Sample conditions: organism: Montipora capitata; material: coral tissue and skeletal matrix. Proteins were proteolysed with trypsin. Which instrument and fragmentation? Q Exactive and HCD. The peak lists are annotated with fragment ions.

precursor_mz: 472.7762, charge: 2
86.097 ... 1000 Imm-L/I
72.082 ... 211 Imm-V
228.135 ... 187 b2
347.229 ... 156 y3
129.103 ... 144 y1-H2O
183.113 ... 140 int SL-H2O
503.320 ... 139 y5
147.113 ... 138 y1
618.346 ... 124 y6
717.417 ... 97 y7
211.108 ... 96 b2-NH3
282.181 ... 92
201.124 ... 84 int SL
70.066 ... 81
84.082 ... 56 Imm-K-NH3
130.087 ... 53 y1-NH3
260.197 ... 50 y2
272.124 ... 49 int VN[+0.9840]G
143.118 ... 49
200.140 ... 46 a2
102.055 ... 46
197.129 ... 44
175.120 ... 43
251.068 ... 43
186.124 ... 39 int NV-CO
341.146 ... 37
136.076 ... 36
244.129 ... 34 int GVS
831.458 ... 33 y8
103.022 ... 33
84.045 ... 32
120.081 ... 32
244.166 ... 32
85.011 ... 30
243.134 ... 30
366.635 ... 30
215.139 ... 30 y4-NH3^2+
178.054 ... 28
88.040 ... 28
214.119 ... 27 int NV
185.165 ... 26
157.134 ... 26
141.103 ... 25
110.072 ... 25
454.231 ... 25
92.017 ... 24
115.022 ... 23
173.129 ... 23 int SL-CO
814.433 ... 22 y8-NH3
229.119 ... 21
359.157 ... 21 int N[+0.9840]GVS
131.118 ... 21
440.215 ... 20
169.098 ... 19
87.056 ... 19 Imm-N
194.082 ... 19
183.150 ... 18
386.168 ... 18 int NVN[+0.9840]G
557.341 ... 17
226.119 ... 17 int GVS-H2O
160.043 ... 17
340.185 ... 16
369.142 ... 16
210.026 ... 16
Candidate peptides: {"LNVN[+0.9840]GVSLK": 0.99}
Molecular formula: C41H73N11O14
Monoisotopic mass: 943.5338 Da
Explained intensity: 73%
Precursor neutral mass: 943.538 Da